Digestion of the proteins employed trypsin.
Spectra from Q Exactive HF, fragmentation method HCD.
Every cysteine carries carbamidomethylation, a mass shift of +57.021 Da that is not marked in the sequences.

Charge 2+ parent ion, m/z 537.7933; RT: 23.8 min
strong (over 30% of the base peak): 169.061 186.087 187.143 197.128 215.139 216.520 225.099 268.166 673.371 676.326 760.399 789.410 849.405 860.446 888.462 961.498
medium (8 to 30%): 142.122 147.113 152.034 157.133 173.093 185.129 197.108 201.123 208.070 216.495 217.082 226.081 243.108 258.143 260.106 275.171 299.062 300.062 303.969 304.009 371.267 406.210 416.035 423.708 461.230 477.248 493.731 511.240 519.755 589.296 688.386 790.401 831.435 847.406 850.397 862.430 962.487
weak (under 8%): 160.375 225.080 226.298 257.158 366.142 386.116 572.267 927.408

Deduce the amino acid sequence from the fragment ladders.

The precursor ion (m/z 537.7933, charge 2+) has a neutral mass of 1073.572 Da.

Take water plus a proton (19.018) as the start and read the y series from the C-terminus:
y1 147.113: +128.095 = K
y(n) 461.230: +314.117 = an unread stretch
y(n) 589.296: +128.066 = Q
y(n) 676.326: +87.030 = S
y(n) 789.410: +113.084 = L/I
y(n) 860.446: +71.036 = A
y(n) 961.498: +101.052 = T
Subtracting the last y ion from MH+: 113.08 = L/I

So far the sequence reads LTALSQ{314.117}K, with masses in place of the unread parts. Each L may be isoleucine.

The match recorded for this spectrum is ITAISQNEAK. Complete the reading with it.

314.117 = NEA (calculated 314.123)
Total: 1073.572 Da calculated, 1073.572 Da from the precursor.

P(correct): 99%
Peak annotations: 147.113 (y1) | 187.143 (a2) | 197.128 (b2-18) | 201.123 (y2-17) | 215.139 (b2) | 268.166 (b3-18) | 461.230 (y4) | 572.267 (y5-17) | 589.296 (y5) | 676.326 (y6) | 789.410 (y7) | 860.446 (y8) | 961.498 (y9)
Likely co-fragmented peptide: GQGASPVAMQK [z=2] - 186.087 (b2) | 243.108 (b3) | 275.171 (y2) | 406.210 (y3) | 477.248 (y4) | 673.371 (y6) | 760.399 (y7) | 831.435 (y8) | 888.462 (y9)